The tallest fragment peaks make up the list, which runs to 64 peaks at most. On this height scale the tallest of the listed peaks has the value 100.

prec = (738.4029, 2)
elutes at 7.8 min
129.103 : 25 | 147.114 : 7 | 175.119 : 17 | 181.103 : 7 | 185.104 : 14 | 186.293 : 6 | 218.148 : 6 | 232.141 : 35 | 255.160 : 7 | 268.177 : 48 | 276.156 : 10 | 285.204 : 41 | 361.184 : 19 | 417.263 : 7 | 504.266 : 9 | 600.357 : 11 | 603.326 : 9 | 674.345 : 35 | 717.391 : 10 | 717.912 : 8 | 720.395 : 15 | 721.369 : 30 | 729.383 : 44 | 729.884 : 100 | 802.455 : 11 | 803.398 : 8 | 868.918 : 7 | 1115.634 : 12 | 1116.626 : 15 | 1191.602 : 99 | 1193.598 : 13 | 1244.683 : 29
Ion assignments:
y1	175.119
y2	232.141
b2-NH3	268.177
b2	285.204
y3	361.184
y6	674.345
parent-NH3++	729.884
b6	802.455
y7	803.398
b9	1115.634
y10	1191.602
b10	1244.683
Plausible peptides:
1. KRPYKEALEEGR (99%)
Mods: none; Molecular formula: C64H106N20O20; Monoisotopic mass: 1474.7892 Da; Error: +1.4 ppm; Intensity explained: 63%; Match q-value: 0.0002; Source protein: Energy-converting hydrogenase A subunit M (ehaM, Q6LX92)

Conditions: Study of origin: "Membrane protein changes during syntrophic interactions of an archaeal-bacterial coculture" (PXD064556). The study covers Nitratidesulfovibrio vulgaris str. Hildenborough and Methanococcus maripaludis S2. Sample details: treatment: monoculture; material: whole cells; medium: CCMA medium, anaerobic, 37 °C; time: stationary phase. The digestion used trypsin. These are HCD spectra acquired on Orbitrap Exploris 480.